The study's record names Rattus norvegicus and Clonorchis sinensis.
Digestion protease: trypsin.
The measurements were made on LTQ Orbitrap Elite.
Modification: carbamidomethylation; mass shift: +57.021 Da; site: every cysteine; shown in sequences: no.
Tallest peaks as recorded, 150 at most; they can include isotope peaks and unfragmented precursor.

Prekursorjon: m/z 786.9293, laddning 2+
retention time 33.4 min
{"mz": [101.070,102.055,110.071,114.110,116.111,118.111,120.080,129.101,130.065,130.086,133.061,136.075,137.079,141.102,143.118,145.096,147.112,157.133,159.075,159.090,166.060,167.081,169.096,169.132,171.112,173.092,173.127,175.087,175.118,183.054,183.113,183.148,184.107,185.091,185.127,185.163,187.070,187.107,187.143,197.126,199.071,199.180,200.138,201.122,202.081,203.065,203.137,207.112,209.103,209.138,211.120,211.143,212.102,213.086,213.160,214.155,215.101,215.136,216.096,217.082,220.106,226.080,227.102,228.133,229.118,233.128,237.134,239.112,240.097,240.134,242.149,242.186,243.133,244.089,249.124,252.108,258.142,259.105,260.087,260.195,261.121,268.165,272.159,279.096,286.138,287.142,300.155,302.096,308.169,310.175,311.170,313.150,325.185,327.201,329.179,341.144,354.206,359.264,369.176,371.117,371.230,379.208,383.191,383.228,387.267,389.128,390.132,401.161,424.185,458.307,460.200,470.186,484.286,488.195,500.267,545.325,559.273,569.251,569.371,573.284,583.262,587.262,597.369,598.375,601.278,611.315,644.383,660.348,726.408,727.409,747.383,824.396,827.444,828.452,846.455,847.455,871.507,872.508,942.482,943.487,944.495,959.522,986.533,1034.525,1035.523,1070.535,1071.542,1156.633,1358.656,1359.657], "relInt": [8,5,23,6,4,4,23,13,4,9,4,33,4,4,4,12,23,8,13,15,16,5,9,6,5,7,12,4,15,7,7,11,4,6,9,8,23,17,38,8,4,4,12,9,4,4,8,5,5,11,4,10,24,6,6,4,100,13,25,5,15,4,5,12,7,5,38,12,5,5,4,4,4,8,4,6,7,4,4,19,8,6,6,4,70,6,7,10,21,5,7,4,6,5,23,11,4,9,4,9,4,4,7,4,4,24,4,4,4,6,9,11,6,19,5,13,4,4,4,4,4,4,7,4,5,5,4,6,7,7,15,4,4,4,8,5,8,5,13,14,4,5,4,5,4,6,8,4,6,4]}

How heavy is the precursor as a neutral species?
A neutral mass of 1571.844 Da follows from (m/z − 1.00728) × 2.

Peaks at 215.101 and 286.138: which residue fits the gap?
With a residue mass of 71.037, alanine (A) matches the gap of 71.037.

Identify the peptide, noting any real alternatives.
VDALTNLVSDGEVIK
How sure: very high

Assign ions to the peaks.
imm(E) at 102.055, y1-H2O+ at 129.101, y1-NH3+ at 130.086, y1+ at 147.112, a2+ at 187.107, b2+ at 215.101, y2-H2O+ at 242.186, a3+ at 258.142, int. SDG at 260.087, y2+ at 260.195, b3+ at 286.138, b3+ 13C at 287.142, int. DAL at 300.155, int. DGE at 302.096, int. LTN-H2O at 311.170, int. NLV at 327.201, int. LTN at 329.179, y3+ at 359.264, int. SDGE at 389.128, int. SDGE 13C at 390.132, int. DGEV at 401.161, b5+ at 500.267, y5+ at 545.325, y6+ at 660.348, y7+ at 747.383, y8+ at 846.455, y8+ 13C at 847.455